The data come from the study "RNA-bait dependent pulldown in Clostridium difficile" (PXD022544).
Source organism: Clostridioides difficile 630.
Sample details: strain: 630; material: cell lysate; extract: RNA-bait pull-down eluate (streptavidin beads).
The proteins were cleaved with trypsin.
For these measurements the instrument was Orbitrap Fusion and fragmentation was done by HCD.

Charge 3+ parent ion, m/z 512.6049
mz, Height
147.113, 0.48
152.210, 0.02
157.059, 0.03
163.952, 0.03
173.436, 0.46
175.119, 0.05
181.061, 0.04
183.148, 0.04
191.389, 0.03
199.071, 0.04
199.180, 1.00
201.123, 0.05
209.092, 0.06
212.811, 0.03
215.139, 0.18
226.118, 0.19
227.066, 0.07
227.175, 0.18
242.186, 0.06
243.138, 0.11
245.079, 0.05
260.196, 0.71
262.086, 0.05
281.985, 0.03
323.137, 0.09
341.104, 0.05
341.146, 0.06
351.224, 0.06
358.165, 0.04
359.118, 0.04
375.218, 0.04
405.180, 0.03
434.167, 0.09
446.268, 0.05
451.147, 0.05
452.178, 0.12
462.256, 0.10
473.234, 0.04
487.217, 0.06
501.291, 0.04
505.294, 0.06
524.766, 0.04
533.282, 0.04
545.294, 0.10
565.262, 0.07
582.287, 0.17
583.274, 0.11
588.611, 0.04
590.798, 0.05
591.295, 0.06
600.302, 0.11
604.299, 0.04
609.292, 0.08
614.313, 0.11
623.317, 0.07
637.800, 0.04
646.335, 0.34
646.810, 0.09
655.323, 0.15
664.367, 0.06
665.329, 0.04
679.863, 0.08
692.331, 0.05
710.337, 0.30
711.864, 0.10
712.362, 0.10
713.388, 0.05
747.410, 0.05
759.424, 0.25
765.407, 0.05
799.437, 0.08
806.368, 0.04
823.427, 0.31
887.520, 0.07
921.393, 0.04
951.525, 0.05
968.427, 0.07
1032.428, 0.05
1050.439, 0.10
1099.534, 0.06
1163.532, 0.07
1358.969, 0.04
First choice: LLEDNKLTM(ox)SDIK
Reliability: confident, 99%
Other contenders: none found
Modified residues: oxidation on M9
Explained intensity: 59%
Backbone bonds with an ion: 12 of 12
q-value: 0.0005
Measured neutral mass: 1534.793 Da
Explained peaks: 147.113: y1 | 199.180: a2 | 215.139: internal-LT | 227.066: internal-ED-H2O | 227.175: b2 | 242.186: y2-H2O | 245.079: internal-ED | 260.196: y2 | 359.118: internal-EDN | 375.218: y3 | 451.147: internal-TM(ox)SD | 462.256: y4 | 487.217: internal-EDNK | 524.766: y9-NH3++ | 533.282: y9++ | 545.294: y5-CH4SO | 582.287: y10-NH3++ | 590.798: y10++ | 591.295: y10++ isotope | 609.292: y5 | 623.317: y11-CH4SO++ | 646.810: y11-NH3++ | 655.323: y11++ | 679.863: y12-CH4SO++ | 692.331: y6-H2O | 710.337: y6 | 711.864: y12++ | 712.362: y12++ isotope | 713.388: b6 | 759.424: y7-CH4SO | 823.427: y7 | 887.520: y8-CH4SO | 951.525: y8